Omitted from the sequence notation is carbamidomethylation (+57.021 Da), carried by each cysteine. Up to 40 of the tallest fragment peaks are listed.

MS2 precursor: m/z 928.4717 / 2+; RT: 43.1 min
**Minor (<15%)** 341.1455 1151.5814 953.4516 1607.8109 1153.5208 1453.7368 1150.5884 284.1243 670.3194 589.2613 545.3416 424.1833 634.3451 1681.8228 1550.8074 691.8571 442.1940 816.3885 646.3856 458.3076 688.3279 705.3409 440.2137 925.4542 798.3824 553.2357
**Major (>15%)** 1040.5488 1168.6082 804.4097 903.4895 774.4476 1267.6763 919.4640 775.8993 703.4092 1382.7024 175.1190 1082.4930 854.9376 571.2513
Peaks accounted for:
mz,ion
175.1190,y1
284.1243,int(PAD)
341.1455,int(GPAD)
458.3076,y4
545.3416,y5
571.2513,b6-H2O
589.2613,b6
634.3451,y12^2+
646.3856,y6
670.3194,b7-H2O
688.3279,b7
691.8571,y13^2+
703.4092,y7
774.4476,y8
775.8993,y15^2+
798.3824,b8-H2O
804.4097,y16^2+
816.3885,b8
854.9376,y17^2+
903.4895,y9
919.4640,precursor-H2O^2+
925.4542,a9
953.4516,b9
1040.5488,y10
1082.4930,b10
1150.5884,y11-H2O
1151.5814,y11-NH3
1153.5208,b11
1168.6082,y11
1267.6763,y12
1382.7024,y13
1453.7368,y14
1550.8074,y15
1607.8109,y16
1681.8228,b17
Peptide: FTGPADVQHEAGTSGLLR (firm)
Formula: C80H126N24O27
Precursor mass error: +3.5 ppm
Intensity explained: 96%
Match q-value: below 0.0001
Protein: Glutaminase A (SMACR_02525, A0A8S8ZQD4)
Protein positions: 220-237
Taxon: Sordaria macrospora
Precursor neutral mass: 1854.929 Da
Specificity: one end was not made by the enzyme

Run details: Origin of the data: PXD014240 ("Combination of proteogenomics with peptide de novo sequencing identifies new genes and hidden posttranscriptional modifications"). organism=Sordaria macrospora. Conditions of this sample: strain: R19027 (wild type); genotype: wild type; genome: PRJNA391581; material: mycelium; time: 7 days; medium: BMM liquid medium; method: trypsin digestion, pH 8. Proteolytic enzyme: trypsin.